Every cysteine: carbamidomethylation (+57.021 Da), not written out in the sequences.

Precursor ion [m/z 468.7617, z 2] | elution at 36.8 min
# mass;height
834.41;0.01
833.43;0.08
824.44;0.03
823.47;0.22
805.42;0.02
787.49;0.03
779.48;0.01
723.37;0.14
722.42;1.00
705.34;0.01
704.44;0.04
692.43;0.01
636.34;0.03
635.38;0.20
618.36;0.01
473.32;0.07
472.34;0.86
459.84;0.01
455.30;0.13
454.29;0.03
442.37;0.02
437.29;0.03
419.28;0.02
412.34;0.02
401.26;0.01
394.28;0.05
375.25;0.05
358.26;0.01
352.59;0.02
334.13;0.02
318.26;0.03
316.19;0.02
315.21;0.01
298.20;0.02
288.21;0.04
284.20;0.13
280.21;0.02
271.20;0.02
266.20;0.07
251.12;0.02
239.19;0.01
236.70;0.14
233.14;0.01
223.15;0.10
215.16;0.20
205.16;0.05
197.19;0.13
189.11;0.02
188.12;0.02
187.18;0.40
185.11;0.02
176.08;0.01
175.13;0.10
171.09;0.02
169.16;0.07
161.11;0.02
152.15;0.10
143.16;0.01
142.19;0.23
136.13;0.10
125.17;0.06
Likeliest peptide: LTSYPSIR [99%]
Modifications: none | Formula: C42H69N11O13 | Calculated mass: 935.5076 Da | Precursor mass error: +1.3 ppm | Share of listed intensity explained: 76% | Bonds covered: 7 of 7
Fragment assignments: 136.13 (immonium Y), 175.13 (y1), 187.18 (a2), 197.19 (b2-H2O), 215.16 (b2), 236.70 (y4²⁺), 284.20 (b3-H2O), 288.21 (y2), 318.26 (y5²⁺), 375.25 (y3), 437.29 (a4), 454.29 (y4-H2O), 455.30 (y4-NH3), 472.34 (y4), 473.32 (y4 isotope), 635.38 (y5), 636.34 (y5 isotope), 704.44 (y6-H2O), 722.42 (y6), 723.37 (y6 isotope), 805.42 (y7-H2O), 823.47 (y7), 824.44 (y7 isotope)

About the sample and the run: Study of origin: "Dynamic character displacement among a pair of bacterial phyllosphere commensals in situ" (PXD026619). Species in the dataset: Rhizobium sp. Leaf68 and Sphingomonas sp. Leaf257. Digested with trypsin. Which instrument and fragmentation? Orbitrap Fusion and HCD. Fragment m/z values are accurate only to about 0.5.